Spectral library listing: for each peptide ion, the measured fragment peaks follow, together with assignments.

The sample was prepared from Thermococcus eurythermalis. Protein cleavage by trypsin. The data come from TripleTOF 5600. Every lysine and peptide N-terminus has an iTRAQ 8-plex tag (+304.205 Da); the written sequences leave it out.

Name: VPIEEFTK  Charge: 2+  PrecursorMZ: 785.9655
139.0874 3
141.1007 5
143.1019 18
145.0976 6
145.1106 10
147.1087 8
149.1181 3
161.1173 7
165.1198 3
183.1417 6
183.1518 6
188.1510 3
201.1839 19
205.1902 3
211.1456 7
219.1924 13
304.2234 6
304.2361 5
305.2115 19 tag ion
340.1830 5 int(PIE)
376.2872 9 a1
403.2816 11
404.2808 100 b1
405.2784 6 b1 iso1
451.3126 11 y1
451.3353 7
469.2226 6
469.2530 3
544.3094 3
552.3466 7
552.3680 8 y2
552.3908 3
592.2802 5
614.4216 5 b3
699.4088 4
699.4429 6 y3
743.4464 3 b4
810.4648 4 y4-H2O
828.4391 5
828.4804 5 y4
863.4194 7
863.4883 4
939.5019 3 y5-H2O
945.4454 5
949.4625 8
957.5275 8 y5
958.4958 3
1120.6115 3 b7
1149.6721 4 y7-H2O
1166.6710 4
1167.6006 19
1167.6388 58
1167.6605 25 y7
1167.6771 42
1167.7059 19
1167.7455 8
1248.7194 3
1265.7284 3
1266.6761 8
1266.7296 12
1266.7837 7
1267.7075 3
1267.7594 5
1352.7206 4
Confidence in the match: 0.99

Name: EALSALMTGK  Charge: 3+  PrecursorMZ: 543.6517
104.0515 7 imm(M)
139.0856 5
141.0920 13
143.0983 9
145.1140 5
147.1091 10
159.0732 5 int(SA)
159.1028 7
160.0804 6
169.1346 6
183.1148 4
201.1829 27
203.1835 25
205.1905 5
215.0861 4
217.1395 4
219.1928 11
219.2038 7
221.1926 13
254.1445 6
288.1508 7
290.1545 4
305.2068 12 tag ion
391.2008 4
406.2524 5 a1
434.2510 72 b1
434.2791 10 y1-NH3
451.3007 5
451.3157 6 y1
477.2879 9 a2
505.2794 100 b2
505.3181 11
508.3150 10
508.3323 25 y2
508.3494 11
590.3797 13 a3
591.3661 5 y3-H2O
609.3834 37 y3
618.3365 5
618.3680 33 b3
618.3989 5
619.3923 7
677.4111 8 a4
687.3793 54
687.4051 44 b4-H2O
687.4250 12
705.3722 17
705.3972 28 b4
705.4331 12
722.4191 11 y4-H2O
737.4045 6
740.4218 13 y4
748.4662 6
758.3864 7
758.4186 15
758.4381 9 b5-H2O
758.4628 8
776.4222 24
776.4415 36 b5
776.4670 13
808.4511 5
889.4968 8
889.5192 14
889.5366 7 b6
Confidence in the match: 0.99